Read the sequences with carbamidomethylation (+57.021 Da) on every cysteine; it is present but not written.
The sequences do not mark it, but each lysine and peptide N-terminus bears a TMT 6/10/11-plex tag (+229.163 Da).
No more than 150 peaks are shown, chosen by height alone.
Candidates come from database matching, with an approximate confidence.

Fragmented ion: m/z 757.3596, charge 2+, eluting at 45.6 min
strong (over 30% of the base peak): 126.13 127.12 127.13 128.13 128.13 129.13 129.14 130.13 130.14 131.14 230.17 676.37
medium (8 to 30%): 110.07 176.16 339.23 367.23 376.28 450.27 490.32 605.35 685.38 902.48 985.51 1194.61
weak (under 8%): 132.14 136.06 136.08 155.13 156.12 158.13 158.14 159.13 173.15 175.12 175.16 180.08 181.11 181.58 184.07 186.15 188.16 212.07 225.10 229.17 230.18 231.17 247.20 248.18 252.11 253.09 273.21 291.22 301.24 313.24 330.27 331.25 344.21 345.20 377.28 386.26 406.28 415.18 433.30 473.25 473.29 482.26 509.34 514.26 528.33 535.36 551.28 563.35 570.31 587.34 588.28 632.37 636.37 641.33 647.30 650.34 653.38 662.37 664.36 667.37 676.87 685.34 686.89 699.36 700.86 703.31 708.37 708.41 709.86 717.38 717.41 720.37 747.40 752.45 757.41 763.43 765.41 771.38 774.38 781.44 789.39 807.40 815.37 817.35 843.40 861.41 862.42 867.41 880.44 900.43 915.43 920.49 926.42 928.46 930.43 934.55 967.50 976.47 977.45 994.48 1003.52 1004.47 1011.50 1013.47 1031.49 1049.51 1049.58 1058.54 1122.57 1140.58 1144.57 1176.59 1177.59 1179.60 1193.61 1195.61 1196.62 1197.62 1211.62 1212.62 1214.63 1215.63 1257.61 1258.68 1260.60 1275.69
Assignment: HM(ox)LS(ph)DDNK (prob. 0.99)
Formula: C54[13C]8H103N14[15N]2O23PS
Theoretical neutral mass: 1512.7049 Da
Share of listed intensity explained: 63%
Bonds covered: 6 of 7
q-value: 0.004
From protein: Uncharacterized protein (PF3D7_1457900, Q8IKQ1)
Measured neutral mass: 1512.705 Da
Stretches of unproven order: L3-S4
What each peak is: whole tag at 230.17; tag reporter at 130.13; tag reporter at 128.13; tag reporter at 131.14; tag reporter at 129.13; tag reporter at 127.13; tag reporter at 129.14; tag reporter at 127.12; tag reporter at 128.13; tag reporter at 130.14; tag reporter at 126.13; a1+ at 339.23; y2+ at 490.32; b1+ at 367.23; y1+ at 376.28; immonium H at 110.07; y3+ at 605.35; b2-CH4SO+ at 450.27; y6-H3PO4+ at 902.48; p-H3PO4++ at 708.37; y5-H3PO4+ at 789.39; y4+ at 720.37; b3-CH4SO+ at 563.35; b2+ at 514.26; whole tag 13C at 231.17; y2-NH3+ at 473.29; y1+ 13C at 377.28; b6-H3PO4+ at 926.42; y3-H2O+ at 587.34; y7-H3PO4+ at 1049.51; tag reporter 13C at 132.14

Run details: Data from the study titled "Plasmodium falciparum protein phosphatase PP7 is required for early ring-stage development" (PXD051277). Sample from Plasmodium falciparum 3D7. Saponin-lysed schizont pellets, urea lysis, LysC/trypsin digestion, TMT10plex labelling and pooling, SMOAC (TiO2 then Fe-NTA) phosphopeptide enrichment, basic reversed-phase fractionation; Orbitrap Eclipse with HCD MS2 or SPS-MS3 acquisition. Enzymatic digestion was performed using trypsin. Acquisition details: instrument Orbitrap Eclipse, fragmentation HCD.